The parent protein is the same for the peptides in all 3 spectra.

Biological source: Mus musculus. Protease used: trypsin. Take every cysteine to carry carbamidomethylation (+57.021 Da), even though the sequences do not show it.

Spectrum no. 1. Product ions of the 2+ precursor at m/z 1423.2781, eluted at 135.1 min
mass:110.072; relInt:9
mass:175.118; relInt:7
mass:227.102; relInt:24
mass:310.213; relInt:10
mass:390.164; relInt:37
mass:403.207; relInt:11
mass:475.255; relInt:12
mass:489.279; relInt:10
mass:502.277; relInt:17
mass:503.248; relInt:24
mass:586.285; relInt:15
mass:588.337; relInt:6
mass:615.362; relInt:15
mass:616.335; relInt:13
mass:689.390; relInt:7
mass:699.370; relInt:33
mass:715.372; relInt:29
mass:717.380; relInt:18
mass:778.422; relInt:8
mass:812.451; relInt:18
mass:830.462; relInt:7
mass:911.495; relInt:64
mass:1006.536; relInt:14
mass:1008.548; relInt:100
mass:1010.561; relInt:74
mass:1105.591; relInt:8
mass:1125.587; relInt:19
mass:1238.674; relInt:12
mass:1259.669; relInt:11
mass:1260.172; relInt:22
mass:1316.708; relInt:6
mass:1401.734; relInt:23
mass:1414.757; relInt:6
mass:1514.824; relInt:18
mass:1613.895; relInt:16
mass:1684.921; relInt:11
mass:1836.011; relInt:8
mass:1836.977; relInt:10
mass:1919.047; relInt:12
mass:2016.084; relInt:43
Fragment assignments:
175.118,y1
489.279,y4
715.372,y6
911.495,y8
1010.561,y9
1125.587,y10
1238.674,y11
1401.734,y12
1514.824,y13
1613.895,y14
1684.921,y15
1919.047,y17
2016.084,y18
1008.548,y18 2+
1259.669,y22 2+
717.380,b6
830.462,b7
310.213,b3-H2O
699.370,b6-H2O
812.451,b7-H2O
689.390,a6
1414.757,parent-NH3 2+
227.102,internal PE
390.164,internal PEY
403.207,internal PPHA
502.277,internal PPHAV
503.248,internal LPEY
615.362,internal PPHAVI
110.072,imm(H)
1260.172,y22 2+ 13C
Candidates, best first:
1. LTLPEYLPPHAVIYIDVPVPEVQSR (99%)

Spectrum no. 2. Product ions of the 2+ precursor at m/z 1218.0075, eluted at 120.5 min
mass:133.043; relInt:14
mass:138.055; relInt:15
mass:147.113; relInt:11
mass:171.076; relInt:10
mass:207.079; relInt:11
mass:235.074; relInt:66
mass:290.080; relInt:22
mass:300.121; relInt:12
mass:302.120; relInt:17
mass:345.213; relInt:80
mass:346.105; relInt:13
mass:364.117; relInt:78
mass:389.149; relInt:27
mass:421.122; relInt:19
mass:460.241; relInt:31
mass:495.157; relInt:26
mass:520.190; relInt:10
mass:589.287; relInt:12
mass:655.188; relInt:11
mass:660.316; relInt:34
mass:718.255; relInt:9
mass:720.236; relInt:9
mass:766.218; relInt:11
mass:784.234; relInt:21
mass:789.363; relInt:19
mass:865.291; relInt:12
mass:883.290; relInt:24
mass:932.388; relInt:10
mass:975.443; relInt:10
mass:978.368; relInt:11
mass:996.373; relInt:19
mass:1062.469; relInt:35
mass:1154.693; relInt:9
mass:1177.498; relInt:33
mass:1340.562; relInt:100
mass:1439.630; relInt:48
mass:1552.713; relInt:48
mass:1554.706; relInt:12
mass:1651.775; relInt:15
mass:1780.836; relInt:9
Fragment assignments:
147.113,y1
345.213,y3
460.241,y4
589.287,y5
660.316,y6
789.363,y7
975.443,y8
1062.469,y9
1177.498,y10
1340.562,y11
1439.630,y12
1552.713,y13
1651.775,y14
1780.836,y15
235.074,b2
364.117,b3
495.157,b4
655.188,b5
784.234,b6
883.290,b7
996.373,b8
171.076,b2-CH4SO
300.121,b3-CH4SO
346.105,b3-H2O
720.236,b6-CH4SO
766.218,b6-H2O
865.291,b7-H2O
932.388,b8-CH4SO
978.368,b8-H2O
207.079,a2
290.080,internal CE
389.149,internal CEV
421.122,internal EMC
520.190,internal MCEV
133.043,imm(C(cam))
Candidates, best first:
1. M(ox)SEMCEVLVYDSWEAEDPTK (99%)

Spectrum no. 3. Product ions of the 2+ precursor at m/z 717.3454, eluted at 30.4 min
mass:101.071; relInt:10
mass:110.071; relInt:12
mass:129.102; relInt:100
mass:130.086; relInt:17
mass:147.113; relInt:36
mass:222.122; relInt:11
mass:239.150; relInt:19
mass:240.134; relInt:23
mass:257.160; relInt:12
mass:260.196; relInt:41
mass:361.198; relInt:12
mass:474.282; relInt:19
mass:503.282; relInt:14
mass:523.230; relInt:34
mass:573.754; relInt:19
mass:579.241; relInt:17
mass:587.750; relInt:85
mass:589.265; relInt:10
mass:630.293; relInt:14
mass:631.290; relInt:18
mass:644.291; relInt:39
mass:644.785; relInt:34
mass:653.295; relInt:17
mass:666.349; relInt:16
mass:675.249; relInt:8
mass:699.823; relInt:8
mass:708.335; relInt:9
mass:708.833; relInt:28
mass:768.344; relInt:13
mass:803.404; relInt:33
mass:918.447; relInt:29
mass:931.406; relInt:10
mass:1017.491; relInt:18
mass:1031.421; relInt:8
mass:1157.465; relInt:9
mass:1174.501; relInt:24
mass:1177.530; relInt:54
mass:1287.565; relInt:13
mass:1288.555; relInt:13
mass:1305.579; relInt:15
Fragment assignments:
147.113,y1
260.196,y2
503.282,y4
666.349,y5
803.404,y6
1017.491,y8
1177.530,y9
589.265,y9 2+
1305.579,y10
653.295,y10 2+
257.160,b2
631.290,b5
768.344,b6
931.406,b7
523.230,b8 2+
1174.501,b9
587.750,b9 2+
1287.565,b10
644.291,b10 2+
129.102,y1-H2O
130.086,y1-NH3
1288.555,y10-NH3
644.785,y10-NH3 2+
239.150,b2-H2O
240.134,b2-NH3
1157.465,b9-NH3
579.241,b9-NH3 2+
708.335,parent-H2O 2+
708.833,parent-NH3 2+
101.071,imm(Q)
110.071,imm(H)
Candidates, best first:
1. KQCVDHYNEIK (99%)

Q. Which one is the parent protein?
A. NADH dehydrogenase [ubiquinone] 1 alpha subcomplex subunit 10, mitochondrial (Ndufa10, Q99LC3).

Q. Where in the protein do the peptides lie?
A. KQCVDHYNEIK (181-191), LTLPEYLPPHAVIYIDVPVPEVQSR (193-217), MSEMCEVLVYDSWEAEDPTK (249-268).

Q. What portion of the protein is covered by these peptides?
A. They account for 56 of the protein's 355 residues (16%).